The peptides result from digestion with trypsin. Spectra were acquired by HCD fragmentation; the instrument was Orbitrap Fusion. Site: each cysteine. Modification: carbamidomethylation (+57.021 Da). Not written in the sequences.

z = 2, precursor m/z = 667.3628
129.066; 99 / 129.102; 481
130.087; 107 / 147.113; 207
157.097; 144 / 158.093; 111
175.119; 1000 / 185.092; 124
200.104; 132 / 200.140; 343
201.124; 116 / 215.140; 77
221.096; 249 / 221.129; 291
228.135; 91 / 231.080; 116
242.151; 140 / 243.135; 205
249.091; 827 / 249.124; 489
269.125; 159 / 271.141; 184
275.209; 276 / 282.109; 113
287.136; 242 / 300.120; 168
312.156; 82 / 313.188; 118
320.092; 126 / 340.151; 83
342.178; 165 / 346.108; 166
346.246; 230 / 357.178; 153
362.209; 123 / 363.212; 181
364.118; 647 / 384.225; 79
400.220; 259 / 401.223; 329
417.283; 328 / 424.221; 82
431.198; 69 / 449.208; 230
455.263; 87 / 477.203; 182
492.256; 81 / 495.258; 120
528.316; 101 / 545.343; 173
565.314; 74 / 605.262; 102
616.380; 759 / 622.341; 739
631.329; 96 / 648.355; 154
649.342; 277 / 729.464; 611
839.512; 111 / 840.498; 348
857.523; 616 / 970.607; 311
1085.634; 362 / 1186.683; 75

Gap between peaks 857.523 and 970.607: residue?
Difference 113.084, in line with leucine or isoleucine (L/I) (residue mass 113.084).

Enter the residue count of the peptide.
A total of 12 residues.

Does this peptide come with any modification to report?
Modified: yes (oxidation on M1).

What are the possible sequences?
#1 M[Oxidation]TDIQIAQAAKK 99%

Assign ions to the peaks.
- 129.102: y(1)-H2O
- 130.087: y(1)-NH3
- 147.113: y(1)
- 185.092: b(2)-CH4SO
- 200.104: int AQ
- 200.140: int AK
- 221.096: a(2)
- 231.080: b(2)-H2O
- 242.151: int IQ
- 249.091: b(2)
- 271.141: int AQA
- 275.209: y(2)
- 300.120: b(3)-CH4SO
- 313.188: int QIA
- 342.178: int AQAA
- 346.108: b(3)-H2O
- 346.246: y(3)
- 357.178: int DIQ
- 364.118: b(3)
- 384.225: int IAQA
- 417.283: y(4)
- 449.208: a(4)
- 477.203: b(4)
- 528.316: y(5)-NH3
- 545.343: y(5)
- 605.262: b(5)
- 616.380: y(6)
- 729.464: y(7)
- 840.498: y(8)-NH3
- 857.523: y(8)
- 970.607: y(9)
- 1085.634: y(10)
- 1186.683: y(11)

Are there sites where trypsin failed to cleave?
Yes: after K11 (1 in all).

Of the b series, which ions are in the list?
b2, b3, b4 and b5.